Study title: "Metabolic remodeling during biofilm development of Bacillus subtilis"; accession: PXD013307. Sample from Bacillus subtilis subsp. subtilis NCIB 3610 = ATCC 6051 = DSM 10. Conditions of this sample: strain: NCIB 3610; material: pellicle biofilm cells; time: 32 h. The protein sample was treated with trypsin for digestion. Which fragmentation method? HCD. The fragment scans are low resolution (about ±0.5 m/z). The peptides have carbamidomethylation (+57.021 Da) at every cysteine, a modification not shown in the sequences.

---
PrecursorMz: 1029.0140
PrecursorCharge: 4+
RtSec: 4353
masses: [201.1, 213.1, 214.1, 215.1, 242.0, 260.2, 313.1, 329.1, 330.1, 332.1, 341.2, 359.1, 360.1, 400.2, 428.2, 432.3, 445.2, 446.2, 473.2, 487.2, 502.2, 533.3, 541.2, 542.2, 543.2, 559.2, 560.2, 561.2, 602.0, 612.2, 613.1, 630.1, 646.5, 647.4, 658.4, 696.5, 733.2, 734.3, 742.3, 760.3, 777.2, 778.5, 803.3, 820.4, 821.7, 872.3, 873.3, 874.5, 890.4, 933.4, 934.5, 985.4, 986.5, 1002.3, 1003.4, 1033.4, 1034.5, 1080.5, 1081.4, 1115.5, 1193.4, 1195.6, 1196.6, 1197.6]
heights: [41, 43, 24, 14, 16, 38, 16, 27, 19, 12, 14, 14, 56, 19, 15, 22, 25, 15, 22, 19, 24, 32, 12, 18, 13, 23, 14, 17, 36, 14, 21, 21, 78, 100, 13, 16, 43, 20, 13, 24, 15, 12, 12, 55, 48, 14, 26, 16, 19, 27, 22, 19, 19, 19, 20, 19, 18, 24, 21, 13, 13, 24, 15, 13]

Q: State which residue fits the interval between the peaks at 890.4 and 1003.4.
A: Taking the difference yields 113.0, in agreement with leucine or isoleucine (L/I), residue mass 113.1.

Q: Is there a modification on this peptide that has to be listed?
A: No reportable modification.

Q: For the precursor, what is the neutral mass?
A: Multiplying (m/z − 1.00728) by 4 gives a neutral mass of 4112.027 Da.

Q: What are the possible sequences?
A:
  TVEDNAFLLQAISGVDKMDSTSANVDVPDFLSSLTGDIK, very high, 99%

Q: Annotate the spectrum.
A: b2+ = 201.1, y2+ = 260.2, y4+ = 432.3, b4+ = 445.2, y5+ = 533.3, b5-H2O+ = 541.2, b5-NH3+ = 542.2, b5+ = 559.2, b11++ = 602.0, b6-H2O+ = 612.2, y6+ = 646.5, y13++ = 696.5, y7+ = 733.2, y7+ 13C = 734.3, b7-NH3+ = 760.3, y8-NH3+ or y15++ = 803.3, y8+ = 820.4, b8+ = 890.4, b9-H2O+ = 985.4, b9-NH3+ = 986.5, b9+ = 1003.4, y20++ = 1033.4, y10+ = 1080.5, y11+ = 1195.6, y11+ 13C = 1196.6